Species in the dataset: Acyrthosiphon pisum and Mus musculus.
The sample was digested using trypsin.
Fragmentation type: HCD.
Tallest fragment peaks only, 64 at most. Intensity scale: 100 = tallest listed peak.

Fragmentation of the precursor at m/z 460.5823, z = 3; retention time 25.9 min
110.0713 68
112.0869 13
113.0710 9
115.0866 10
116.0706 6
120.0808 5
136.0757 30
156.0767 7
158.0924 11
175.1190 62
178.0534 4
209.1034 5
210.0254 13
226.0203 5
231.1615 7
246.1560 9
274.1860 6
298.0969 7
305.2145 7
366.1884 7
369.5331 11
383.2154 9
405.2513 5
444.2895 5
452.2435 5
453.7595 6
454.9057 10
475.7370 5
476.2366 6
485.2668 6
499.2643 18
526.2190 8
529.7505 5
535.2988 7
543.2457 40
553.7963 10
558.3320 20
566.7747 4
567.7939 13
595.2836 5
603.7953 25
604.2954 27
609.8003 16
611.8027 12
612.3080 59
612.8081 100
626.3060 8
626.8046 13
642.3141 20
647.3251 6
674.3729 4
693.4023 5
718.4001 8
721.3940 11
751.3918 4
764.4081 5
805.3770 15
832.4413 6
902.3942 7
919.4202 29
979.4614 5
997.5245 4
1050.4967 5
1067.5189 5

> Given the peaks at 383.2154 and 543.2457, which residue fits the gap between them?
The gap equals 160.0303 and corresponds to cysteine (C) with carbamidomethylation, which has a residue mass of 160.0306.

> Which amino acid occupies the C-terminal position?
Arginine, R.

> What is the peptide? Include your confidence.
1. [TMTpro]-RNYVC[Carbamidomethyl]HAR (confidence 0.99)

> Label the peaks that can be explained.
110.0713 [imm. H]; 112.0869 [imm. R-17]; 136.0757 [imm. Y]; 158.0924 [y1-17]; 175.1190 [y1]; 209.1034 [int. HA]; 231.1615 [b1^2]; 246.1560 [y2]; 298.0969 [int. C[Carbamidomethyl]H]; 305.2145 [whole tag]; 366.1884 [y3-17]; 383.2154 [y3]; 454.9057 [parent-17^3]; 499.2643 [b5^2]; 526.2190 [y4-17]; 543.2457 [y4]; 558.3320 [b2-17]; 567.7939 [b6^2]; 642.3141 [y5]; 721.3940 [b3-17]; 805.3770 [y6]; 902.3942 [y7-17]; 919.4202 [y7]; 997.5245 [b5]